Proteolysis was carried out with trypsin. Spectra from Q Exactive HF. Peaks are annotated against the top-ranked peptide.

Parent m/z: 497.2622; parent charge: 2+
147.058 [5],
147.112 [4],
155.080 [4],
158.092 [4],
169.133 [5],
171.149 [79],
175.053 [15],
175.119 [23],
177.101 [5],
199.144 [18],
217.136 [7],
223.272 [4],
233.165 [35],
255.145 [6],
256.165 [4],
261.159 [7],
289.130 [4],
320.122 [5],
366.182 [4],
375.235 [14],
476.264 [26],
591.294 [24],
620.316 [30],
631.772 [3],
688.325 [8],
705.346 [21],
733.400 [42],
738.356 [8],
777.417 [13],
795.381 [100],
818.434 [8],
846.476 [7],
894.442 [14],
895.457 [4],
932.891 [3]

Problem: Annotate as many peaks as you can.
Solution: y1 +R at 175.119, y4 +AVM at 476.264, y5 +D at 591.294, y6 +F at 738.356, y7 +G at 795.381, y8 +V at 894.442, b2 +VV at 199.144, b3 +G at 256.165, y1-NH3 at 158.092, y2-NH3 at 289.130, a2 at 171.149, internal GFD at 320.122

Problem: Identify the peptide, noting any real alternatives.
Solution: VVGFDAVMR [confident]